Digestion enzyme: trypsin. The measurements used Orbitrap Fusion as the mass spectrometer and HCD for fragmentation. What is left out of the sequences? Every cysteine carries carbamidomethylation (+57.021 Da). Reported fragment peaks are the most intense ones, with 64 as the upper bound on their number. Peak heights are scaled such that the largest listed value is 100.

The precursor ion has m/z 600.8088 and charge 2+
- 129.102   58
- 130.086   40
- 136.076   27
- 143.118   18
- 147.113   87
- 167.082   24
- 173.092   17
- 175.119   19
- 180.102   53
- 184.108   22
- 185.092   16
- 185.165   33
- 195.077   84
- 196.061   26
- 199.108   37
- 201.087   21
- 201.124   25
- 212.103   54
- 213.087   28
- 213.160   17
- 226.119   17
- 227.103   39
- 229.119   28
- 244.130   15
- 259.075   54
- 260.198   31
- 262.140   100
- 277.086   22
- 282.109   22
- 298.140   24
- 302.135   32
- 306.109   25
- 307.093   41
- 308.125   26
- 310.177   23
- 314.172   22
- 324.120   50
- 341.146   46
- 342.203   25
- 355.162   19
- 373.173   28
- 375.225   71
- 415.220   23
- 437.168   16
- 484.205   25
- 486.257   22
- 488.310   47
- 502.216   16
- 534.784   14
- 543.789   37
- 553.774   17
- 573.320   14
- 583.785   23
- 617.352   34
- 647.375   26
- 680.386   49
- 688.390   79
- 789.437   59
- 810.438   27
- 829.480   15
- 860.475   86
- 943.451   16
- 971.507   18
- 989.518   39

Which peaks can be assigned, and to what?
147.113 y1 +K
262.140 y2 +D
375.225 y3 +I
488.310 y4 +I
617.352 y5 +E
688.390 y6 +A
789.437 y7 +T
860.475 y8 +A
989.518 y9 +E
543.789 y10²⁺ +P
212.103 b2 +NP
341.146 b3 +E
129.102 y1-H2O
130.086 y1-NH3
244.130 y2-H2O
971.507 y9-H2O
486.257 y9-H2O²⁺
534.784 y10-H2O²⁺
195.077 b2-NH3
324.120 b3-NH3
184.108 a2
173.092 int(AT)
199.108 int(PE-CO)
201.087 int(EA)
201.124 int(ID-CO)
227.103 int(PE)
229.119 int(ID)
298.140 int(PEA)
302.135 int(EAT)
314.172 int(AEI)
342.203 int(IID)
373.173 int(EATA)
415.220 int(TAEI)

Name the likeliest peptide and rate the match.
NPEATAEIIDK [99%]

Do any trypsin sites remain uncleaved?
None were missed.

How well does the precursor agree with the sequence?
The deviation from the calculated m/z of 600.8090 is -0.3 ppm.